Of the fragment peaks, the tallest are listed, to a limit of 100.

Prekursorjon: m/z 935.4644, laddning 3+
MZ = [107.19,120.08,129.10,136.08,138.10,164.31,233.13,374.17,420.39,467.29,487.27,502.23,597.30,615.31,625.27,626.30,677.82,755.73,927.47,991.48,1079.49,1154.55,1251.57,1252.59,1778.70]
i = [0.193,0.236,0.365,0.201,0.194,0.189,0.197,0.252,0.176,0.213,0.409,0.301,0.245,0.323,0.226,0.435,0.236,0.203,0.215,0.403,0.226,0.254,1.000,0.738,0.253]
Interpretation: STNAQLPVLNSVAEEPYFQDNPGWK
Reliability: strong
Chemical formula: C126H186N32O41; Theoretical neutral mass: 2803.3453 Da; Precursor error: +9.3 ppm; Bonds covered: 7 of 24; Protein match: ABC transporter, solute-binding protein (DEACI_0476, A0A8S0Y4U6); Residues: 361-385; Organism: Acididesulfobacillus acetoxydans; Measured neutral mass: 2803.371 Da
Annotated peaks: immonium F 120.08, y1-H2O+ 129.10, immonium Y 136.08, b4+ 374.17, y4+ 487.27, b5+ 502.23, b6-H2O+ 597.30, b6+ 615.31, y10++ 626.30, y8+ 991.48, y9+ 1154.55, y10+ 1251.57

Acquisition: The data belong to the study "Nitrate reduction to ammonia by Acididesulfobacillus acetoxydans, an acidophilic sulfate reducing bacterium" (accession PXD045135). Organism of origin: Acididesulfobacillus acetoxydans. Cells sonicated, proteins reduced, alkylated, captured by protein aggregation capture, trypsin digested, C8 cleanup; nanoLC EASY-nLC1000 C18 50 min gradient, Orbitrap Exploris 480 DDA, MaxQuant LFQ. Peptides were generated by digestion with trypsin. The peptide ions were fragmented by HCD; the mass spectrometer was Orbitrap Exploris 480.